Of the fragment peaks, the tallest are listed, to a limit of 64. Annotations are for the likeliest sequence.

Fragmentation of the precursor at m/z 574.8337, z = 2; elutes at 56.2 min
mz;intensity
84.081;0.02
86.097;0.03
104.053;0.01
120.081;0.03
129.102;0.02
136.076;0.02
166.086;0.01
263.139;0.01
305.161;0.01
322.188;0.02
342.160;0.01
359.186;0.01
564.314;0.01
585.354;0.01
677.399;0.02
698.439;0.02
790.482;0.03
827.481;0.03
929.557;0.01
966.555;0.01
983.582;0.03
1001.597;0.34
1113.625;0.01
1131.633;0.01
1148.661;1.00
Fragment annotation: {"p": 1148.661, "b8": 983.582, "b7": 827.481, "Imm-L/I": 86.097, "Imm-F": 120.081, "y6": 790.482, "y2": 322.188, "y5": 677.399, "b6": 698.439, "y4": 564.314, "y2-NH3": 305.161, "Imm-M": 104.053, "y7-NH3": 929.557, "b5": 585.354, "b8-NH3": 966.555, "b3": 359.186, "y1": 166.086, "b3-NH3": 342.160}
Assignment: MARLILERF
Confidence: 99%
Could also be: nothing close
Modifications: none | Formula: C52H89N15O12S | Theoretical neutral mass: 1147.6536 Da | Precursor mass error: -0.6 ppm | Intensity explained: 75% | Cleavages seen: 6 of 8 | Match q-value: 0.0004 | Protein match: CDAN1-interacting nuclease 1 (CDIN1, Q9Y2V0) | Protein positions: 99-107 | Observed mass: 1147.653 Da | Order not fixed by the main ion series: M1-R3

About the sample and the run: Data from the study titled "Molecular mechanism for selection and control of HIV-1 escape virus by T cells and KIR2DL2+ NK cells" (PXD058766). Species listed for the study: Homo sapiens and Human immunodeficiency virus 1. Experimental condition: strain: CD4.221-C*12:02; material: B lymphoblastoid cells; treatment: HIV-1 NL4-3 PolV472A infection; genotype: virus Pol V472A mutant; time: 3 days post infection; extract: HLA class I peptides (W6/32 immunoprecipitation); fraction: even fraction pool. Which protease was used? None; the peptides were measured undigested. Instrument = Q Exactive HF.